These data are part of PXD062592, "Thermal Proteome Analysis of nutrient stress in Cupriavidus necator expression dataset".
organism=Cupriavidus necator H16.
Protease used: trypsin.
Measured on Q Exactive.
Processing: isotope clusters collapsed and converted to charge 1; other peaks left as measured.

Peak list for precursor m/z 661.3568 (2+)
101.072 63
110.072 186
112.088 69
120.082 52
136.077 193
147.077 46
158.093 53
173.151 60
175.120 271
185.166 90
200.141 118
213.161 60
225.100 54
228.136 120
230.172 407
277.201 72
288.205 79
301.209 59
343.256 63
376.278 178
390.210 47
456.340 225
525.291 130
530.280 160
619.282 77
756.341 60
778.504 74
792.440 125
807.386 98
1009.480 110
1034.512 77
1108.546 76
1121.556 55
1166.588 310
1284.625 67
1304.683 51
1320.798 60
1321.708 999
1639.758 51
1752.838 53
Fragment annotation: 175.12 y1 +R, 288.21 y2 +I, 792.44 y6, 301.21 b1 +(tmt)-A, 530.28 b3 +ND, 807.39 b5 +YN, 1034.51 b7 +LN, 158.09 y1-NH3, 1321.71 prec, 112.09 R-NH3 immonium, 136.08 Y immonium, 230.17 intact tag
Top hit: (tmt)-ANDYNLNIR (very high)
Theoretical neutral mass: 1320.6989 Da
Cleavages seen: 5 of 8
Protein match: site-specific DNA-methyltransferase (adenine-specific) (H16_A0004, Q0KFR5)
Neutral mass: 1320.699 Da